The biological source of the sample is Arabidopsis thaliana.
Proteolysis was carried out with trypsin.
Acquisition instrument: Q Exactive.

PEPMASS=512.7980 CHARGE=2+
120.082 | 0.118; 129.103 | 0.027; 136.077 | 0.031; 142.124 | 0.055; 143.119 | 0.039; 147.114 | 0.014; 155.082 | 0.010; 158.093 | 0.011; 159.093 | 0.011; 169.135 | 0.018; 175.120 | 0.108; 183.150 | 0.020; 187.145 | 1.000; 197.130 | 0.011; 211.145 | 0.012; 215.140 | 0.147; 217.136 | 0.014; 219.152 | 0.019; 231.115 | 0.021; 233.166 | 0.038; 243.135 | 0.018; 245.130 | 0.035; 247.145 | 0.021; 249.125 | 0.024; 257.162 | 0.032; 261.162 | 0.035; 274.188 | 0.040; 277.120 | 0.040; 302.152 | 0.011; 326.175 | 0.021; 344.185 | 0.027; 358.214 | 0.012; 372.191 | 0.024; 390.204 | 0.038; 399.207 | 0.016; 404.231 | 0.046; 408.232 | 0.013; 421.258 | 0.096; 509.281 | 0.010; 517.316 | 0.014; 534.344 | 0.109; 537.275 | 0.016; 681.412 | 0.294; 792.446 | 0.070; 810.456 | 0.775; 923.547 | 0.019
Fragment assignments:
y1	175.120
y2	274.188
y3	421.258
y4	534.344
y5	681.412
y6	810.456
y7	923.547
b2	215.140
b3	344.185
y1-NH3	158.093
y2-NH3	257.162
y3-NH3	404.231
y4-NH3	517.316
y6-H2O	792.446
b2-H2O	197.130
b3-H2O	326.175
a2	187.145
internal-FV-CO	219.152
internal-FL-CO	233.166
internal-IE	243.135
internal-FV	247.145
internal-EF-CO	249.125
internal-FL	261.162
internal-EF	277.120
internal-IEF-H2O	372.191
internal-IEF	390.204
internal-FLF	408.232
internal-EFLF	537.275
imm(F)	120.082
Putative peptide: TIEFLFVR
Probability: 99%
Molecular formula: C50H77N11O12
Mass error: +6.0 ppm
Matched intensity: 90%
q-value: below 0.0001
Neutral mass: 1023.581 Da
Stretches of unproven order: none